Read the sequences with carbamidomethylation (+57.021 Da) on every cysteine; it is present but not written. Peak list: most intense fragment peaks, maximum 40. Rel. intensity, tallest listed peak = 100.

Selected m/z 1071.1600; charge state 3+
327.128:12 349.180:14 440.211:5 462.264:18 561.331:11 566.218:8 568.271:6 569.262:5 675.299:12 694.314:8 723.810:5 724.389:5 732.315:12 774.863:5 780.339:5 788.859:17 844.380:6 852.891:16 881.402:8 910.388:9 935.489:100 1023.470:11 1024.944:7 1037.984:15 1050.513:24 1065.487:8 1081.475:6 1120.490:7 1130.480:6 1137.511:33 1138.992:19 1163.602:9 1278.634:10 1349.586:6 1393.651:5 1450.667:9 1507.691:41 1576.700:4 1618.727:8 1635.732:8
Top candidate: PSDEHKTDLNPDNLQGGDDLDPNYVLSSR
Posterior probability: 0.99
Modifications: none; Elemental formula: C134H207N39O53; Calculated monoisotopic mass: 3210.4701 Da; Share of listed intensity explained: 99%; Bonds covered: 19 of 28; Protein match: Creatine kinase B-type (CKB, P12277); Observed mass: 3210.458 Da; Residues whose order the peaks leave open: P1-H5, T7-D8, P11-D12, P22-N23, S27-R29
Annotated peaks:
327.128 12 int(NPD)
349.180 14 y3
440.211 5 int(DLNP)
462.264 18 y4
561.331 11 y5
566.218 8 b5
568.271 6 int(PDNLQ)
569.262 5 b10++
675.299 12 b12++
694.314 8 b6
723.810 5 b13-NH3++
724.389 5 y6
732.315 12 b13++
774.863 5 ?
780.339 5 b14-NH3++
788.859 17 b14++
844.380 6 b15-NH3++
852.891 16 b15++
881.402 8 b16++
910.388 9 b8
935.489 100 y8
1023.470 11 b9
1024.944 7 b19++
1037.984 15 y19++
1050.513 24 y9
1065.487 8 precursor-NH3+++
1081.475 6 b20++
1120.490 7 b10-NH3
1130.480 6 b21-NH3++
1137.511 33 b10
1138.992 19 b21++
1163.602 9 y10
1278.634 10 y11
1349.586 6 b12
1393.651 5 y12
1450.667 9 y13
1507.691 41 y14
1576.700 4 b14
1618.727 8 y15-NH3
1635.732 8 y15

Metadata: The material is from Homo sapiens. Proteolysis was carried out with trypsin. Precursor fragmentation: HCD.